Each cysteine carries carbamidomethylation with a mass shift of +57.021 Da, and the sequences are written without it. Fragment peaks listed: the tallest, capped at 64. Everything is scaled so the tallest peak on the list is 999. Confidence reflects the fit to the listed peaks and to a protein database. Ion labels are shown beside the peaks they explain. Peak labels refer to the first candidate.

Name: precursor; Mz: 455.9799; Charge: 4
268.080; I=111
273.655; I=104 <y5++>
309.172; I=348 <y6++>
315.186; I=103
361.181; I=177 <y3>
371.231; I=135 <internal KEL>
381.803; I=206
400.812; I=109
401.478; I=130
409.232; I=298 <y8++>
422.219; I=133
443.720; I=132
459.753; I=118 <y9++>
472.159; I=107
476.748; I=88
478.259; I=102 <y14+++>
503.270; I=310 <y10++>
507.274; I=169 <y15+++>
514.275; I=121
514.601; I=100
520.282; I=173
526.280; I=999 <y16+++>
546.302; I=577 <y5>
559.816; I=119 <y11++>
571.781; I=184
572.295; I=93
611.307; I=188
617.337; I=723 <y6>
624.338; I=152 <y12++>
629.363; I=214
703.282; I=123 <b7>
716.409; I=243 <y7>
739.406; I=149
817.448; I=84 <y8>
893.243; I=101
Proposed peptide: DEGSGKELSTTVAGKGER
Confidence: 0.99
Elemental formula: C73H125N23O31
Monoisotopic mass: 1819.8912 Da
Precursor error: -0.4 ppm
Backbone bonds with an ion: 12 of 17
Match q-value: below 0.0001
Source protein: Lipoprotein (MXAN_6658, Q1CXU8)
Residues: 45-62
Organism: Myxococcus xanthus
Order not shown by the fragments: D1-E2, G5-K6, G14-K15, G16-R18

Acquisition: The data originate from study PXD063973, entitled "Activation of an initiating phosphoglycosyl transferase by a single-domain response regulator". Taxon: Myxococcus xanthus DK 1622. Protease for the digest: trypsin. Note that the data were acquired on Orbitrap Exploris 480 with HCD fragmentation.